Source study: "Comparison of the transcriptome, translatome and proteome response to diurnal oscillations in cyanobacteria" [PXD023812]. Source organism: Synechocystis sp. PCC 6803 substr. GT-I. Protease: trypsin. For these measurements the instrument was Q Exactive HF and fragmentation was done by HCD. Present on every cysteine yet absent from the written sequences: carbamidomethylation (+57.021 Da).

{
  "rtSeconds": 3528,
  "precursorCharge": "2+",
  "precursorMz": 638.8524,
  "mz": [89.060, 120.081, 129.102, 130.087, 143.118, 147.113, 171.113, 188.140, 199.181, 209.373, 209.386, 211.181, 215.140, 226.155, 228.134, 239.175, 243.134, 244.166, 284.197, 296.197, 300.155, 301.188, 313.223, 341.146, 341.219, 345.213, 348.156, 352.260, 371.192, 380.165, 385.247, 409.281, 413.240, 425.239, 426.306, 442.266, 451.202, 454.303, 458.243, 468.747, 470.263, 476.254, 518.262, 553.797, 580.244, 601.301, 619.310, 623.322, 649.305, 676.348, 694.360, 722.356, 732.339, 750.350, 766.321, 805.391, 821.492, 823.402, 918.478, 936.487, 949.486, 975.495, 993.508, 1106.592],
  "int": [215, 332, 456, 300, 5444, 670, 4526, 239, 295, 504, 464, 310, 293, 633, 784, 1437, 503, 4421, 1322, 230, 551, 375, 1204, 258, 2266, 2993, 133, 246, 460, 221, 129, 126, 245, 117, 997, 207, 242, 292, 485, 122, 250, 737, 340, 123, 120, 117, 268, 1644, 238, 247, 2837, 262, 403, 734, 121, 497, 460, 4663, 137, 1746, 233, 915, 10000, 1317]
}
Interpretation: GLIGLEAFMTPK (prob. 0.99)
Modified residues: none
Molecular formula: C59H97N13O16S
Mass error: +0.4 ppm
Share of listed intensity explained: 85%
Bond coverage: 10 of 11
Protein: Gamma-glutamyl phosphate reductase 2 (proA2, Q55167)
Protein positions: 400-411
Residues whose order the peaks leave open: G1-L2
Peak assignments:
| m/z | ion |
|---|---|
| 147.113 | y1 |
| 244.166 | y2 |
| 345.213 | y3 |
| 476.254 | y4 |
| 623.322 | y5 |
| 694.360 | y6 |
| 823.402 | y7 |
| 936.487 | y8 |
| 468.747 | y8^2+ |
| 993.508 | y9 |
| 1106.592 | y10 |
| 553.797 | y10^2+ |
| 171.113 | b2 |
| 284.197 | b3 |
| 341.219 | b4 |
| 454.303 | b5 |
| 129.102 | y1-18 |
| 130.087 | y1-17 |
| 226.155 | y2-18 |
| 458.243 | y4-18 |
| 676.348 | y6-18 |
| 805.391 | y7-18 |
| 918.478 | y8-18 |
| 975.495 | y9-18 |
| 143.118 | a2 |
| 313.223 | a4 |
| 426.306 | a5 |
| 215.140 | internal LE-28 |
| 243.134 | internal LE |
| 300.155 | internal GLE |
| 348.156 | internal EAF |
| 371.192 | internal GLEA |
| 380.165 | internal FMT |
| 413.240 | internal IGLE |
| 451.202 | internal AFMT |
| 120.081 | F immonium |